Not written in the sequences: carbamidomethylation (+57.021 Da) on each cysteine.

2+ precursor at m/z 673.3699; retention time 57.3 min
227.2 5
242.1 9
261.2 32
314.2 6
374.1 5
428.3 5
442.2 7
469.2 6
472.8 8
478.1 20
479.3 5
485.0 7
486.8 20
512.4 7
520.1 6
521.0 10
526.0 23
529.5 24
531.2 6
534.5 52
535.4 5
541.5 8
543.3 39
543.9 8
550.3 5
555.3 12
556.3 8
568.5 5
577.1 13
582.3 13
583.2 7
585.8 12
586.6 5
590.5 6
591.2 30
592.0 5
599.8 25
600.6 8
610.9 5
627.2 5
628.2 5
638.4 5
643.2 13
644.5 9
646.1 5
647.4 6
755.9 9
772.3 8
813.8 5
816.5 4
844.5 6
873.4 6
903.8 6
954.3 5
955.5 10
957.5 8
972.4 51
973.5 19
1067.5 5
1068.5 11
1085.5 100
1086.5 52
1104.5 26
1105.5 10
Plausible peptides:
1. LQSNSNKTVIIE | 99%
Formula: C57H100N16O21
Calculated mass: 1344.7249 Da
Source protein: Vigilin 1 (vgl1, O59810)
Position in protein: 538-549
Organism: Schizosaccharomyces pombe
Neutral mass: 1344.725 Da
Residues whose order the peaks leave open: L1-Q2, S3-S5, N6-K7
Matched peaks:
227.2 5 n/a
242.1 9 b2
261.2 32 y2
314.2 6 n/a
374.1 5 y3
428.3 5 n/a
442.2 7 n/a
469.2 6 n/a
472.8 8 n/a
478.1 20 n/a
479.3 5 n/a
485.0 7 n/a
486.8 20 b9^2
512.4 7 n/a
520.1 6 n/a
521.0 10 n/a
526.0 23 n/a
529.5 24 n/a
531.2 6 n/a
534.5 52 n/a
535.4 5 n/a
541.5 8 n/a
543.3 39 b10^2
543.9 8 n/a
550.3 5 n/a
555.3 12 n/a
556.3 8 n/a
568.5 5 n/a
577.1 13 n/a
582.3 13 n/a
583.2 7 n/a
585.8 12 n/a
586.6 5 n/a
590.5 6 n/a
591.2 30 n/a
592.0 5 n/a
599.8 25 b11^2
600.6 8 n/a
610.9 5 n/a
627.2 5 b6-NH3
628.2 5 n/a
638.4 5 n/a
643.2 13 n/a
644.5 9 n/a
646.1 5 n/a
647.4 6 n/a
755.9 9 n/a
772.3 8 b7
813.8 5 n/a
816.5 4 y7
844.5 6 n/a
873.4 6 b8
903.8 6 n/a
954.3 5 n/a
955.5 10 n/a
957.5 8 n/a
972.4 51 b9
973.5 19 b9 isotope
1067.5 5 b10-H2O
1068.5 11 b10-NH3
1085.5 100 b10
1086.5 52 b10 isotope
1104.5 26 y10
1105.5 10 y10 isotope

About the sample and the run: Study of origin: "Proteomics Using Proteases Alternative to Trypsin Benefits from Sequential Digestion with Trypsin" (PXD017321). The sample was sourced from Schizosaccharomyces pombe OY26. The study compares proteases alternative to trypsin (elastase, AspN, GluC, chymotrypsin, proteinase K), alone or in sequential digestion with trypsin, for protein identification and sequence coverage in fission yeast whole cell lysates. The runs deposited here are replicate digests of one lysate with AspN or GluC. Sample details: strain: oy26; material: whole cell lysate; extract: in-gel digest with GluC. Digestion of the proteins employed Glu-C. Instrument: LTQ Orbitrap Elite (fragmentation by CID). The fragment scans are low resolution (about ±0.5 m/z).